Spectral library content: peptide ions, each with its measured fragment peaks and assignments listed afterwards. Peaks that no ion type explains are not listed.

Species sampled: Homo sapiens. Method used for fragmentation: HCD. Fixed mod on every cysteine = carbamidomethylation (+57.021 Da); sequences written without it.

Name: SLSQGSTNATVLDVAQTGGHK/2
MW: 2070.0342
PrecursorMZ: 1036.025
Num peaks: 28
129.102 8 y1-H2O
173.129 32 a2
201.123 36 b2
216.098 14 internal SQ
273.118 7 internal SQG
398.214 8 y4
414.198 7 internal DVAQ
455.224 7 b5-H2O
499.263 35 y5
627.321 14 y6
698.359 54 y7
797.428 40 y8
846.400 10 b9
883.939 8 y18-NH3++
884.447 11 y18-NH3++ isotope
894.443 7 y9-H2O
912.458 65 y9
927.455 11 y19-NH3++
935.965 14 y19++
936.469 28 y19++ isotope
1025.540 100 y10
1124.614 57 y11
1225.654 70 y12
1296.690 36 y13
1410.736 33 y14
1511.783 29 y15
1598.823 12 y16
1655.838 15 y17
Match confidence: confident

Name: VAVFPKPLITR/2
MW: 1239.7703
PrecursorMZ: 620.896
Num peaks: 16
120.082 21 F immonium
143.119 10 a2
171.114 39 b2
175.120 10 y1
211.146 5 internal PL
226.156 15 internal PK
270.183 27 b3
318.183 3 internal AVF
364.247 7 y6++
412.774 7 y7++
486.308 12 y8++
599.392 57 y5
727.487 9 y6
824.540 100 y7
971.607 19 y8
1070.668 6 y9
Match confidence: confident

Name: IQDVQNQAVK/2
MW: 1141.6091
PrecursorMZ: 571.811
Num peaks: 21
129.102 5 y1-H2O
130.086 5 y1-NH3
147.112 11 y1
225.123 12 b2-NH3
242.150 32 b2
243.108 4 internal QN
244.092 14 internal QD
314.145 4 internal NQA
317.217 5 y3
357.176 22 b3
445.276 6 y4
506.266 20 y9-H2O++
542.290 3 y5-NH3
559.320 21 y5
670.355 6 y6-NH3
687.378 25 y6
786.444 19 y7
884.443 4 y8-NH3
901.474 100 y8
1012.501 17 y9-NH3
1029.524 10 y9
Match confidence: confident

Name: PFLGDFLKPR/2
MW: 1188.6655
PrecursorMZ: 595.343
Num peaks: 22
120.081 11 F immonium
175.119 6 y1
217.134 92 a2
245.129 79 b2
272.172 23 y2
286.139 2 internal LGD
358.213 13 b3
400.268 13 y3
416.737 3 y7++
433.209 3 internal FLGD
473.280 19 y8++
513.351 10 y4
530.263 6 b5
546.813 16 y9++
660.422 46 y5
775.446 15 y6
832.469 95 y7
918.504 2 b8
928.531 5 y8-NH3
929.529 5 y8-NH3 isotope
945.553 100 y8
1092.622 38 y9
Match confidence: confident